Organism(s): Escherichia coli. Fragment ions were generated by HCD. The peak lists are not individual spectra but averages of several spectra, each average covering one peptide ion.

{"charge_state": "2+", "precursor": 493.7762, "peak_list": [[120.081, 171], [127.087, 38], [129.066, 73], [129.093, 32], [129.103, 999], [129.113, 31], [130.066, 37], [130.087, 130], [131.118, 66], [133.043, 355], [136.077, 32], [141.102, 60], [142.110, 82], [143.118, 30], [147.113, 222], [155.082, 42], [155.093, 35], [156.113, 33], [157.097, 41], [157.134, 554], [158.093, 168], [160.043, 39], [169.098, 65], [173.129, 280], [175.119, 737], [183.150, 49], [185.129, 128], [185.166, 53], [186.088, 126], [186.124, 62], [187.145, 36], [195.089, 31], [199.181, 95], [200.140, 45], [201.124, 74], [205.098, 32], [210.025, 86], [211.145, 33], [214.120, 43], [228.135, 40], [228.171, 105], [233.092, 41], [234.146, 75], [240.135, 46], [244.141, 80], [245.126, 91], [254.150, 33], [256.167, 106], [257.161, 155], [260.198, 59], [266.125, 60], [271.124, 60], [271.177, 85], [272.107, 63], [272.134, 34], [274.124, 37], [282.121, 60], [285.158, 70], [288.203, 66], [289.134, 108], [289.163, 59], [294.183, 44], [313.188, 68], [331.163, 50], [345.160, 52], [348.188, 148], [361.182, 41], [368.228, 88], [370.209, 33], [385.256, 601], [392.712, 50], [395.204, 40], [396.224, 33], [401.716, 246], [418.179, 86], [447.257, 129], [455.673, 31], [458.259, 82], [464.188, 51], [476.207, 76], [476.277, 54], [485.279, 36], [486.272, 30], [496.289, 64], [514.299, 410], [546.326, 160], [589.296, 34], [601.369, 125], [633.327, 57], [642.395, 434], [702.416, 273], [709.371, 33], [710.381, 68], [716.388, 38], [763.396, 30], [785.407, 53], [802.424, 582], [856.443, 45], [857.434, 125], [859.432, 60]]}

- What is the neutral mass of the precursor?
  985.538 Da, i.e. (m/z − 1.00728) × 2.

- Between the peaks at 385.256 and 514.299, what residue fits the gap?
  The two peaks differ by 129.043; this matches glutamate (E), residue mass 129.043.

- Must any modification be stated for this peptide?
  Yes: carbamidomethylation on C3.

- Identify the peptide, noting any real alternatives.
  ALC(+57.02)KEPLR
Match confidence: firm

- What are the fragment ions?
  y1+ 175.119 | y2+ 288.203 | y3+ 385.256 | y4+ 514.299 | y5+ 642.395 | y6+ 802.424 | y6++ 401.716 | y7++ 458.259 | b2+ 185.129 | b3+ 345.160 | y1-NH3+ 158.093 | y2-NH3+ 271.177 | y3-NH3+ 368.228 | y4-H2O+ 496.289 | y5-NH3++ 313.188 | y6-H2O++ 392.712 | a2+ 157.134 | C(+57.02)KE internal 418.179 | Imm-R 129.113 | Imm-C(cam) 133.043

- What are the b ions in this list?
  b2 and b3.

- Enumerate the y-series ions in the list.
  y1, y2, y3, y4, y5, y6 and y7.

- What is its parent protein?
  5'/3'-nucleotidase SurE (surE, P0A840), residues 144 to 151.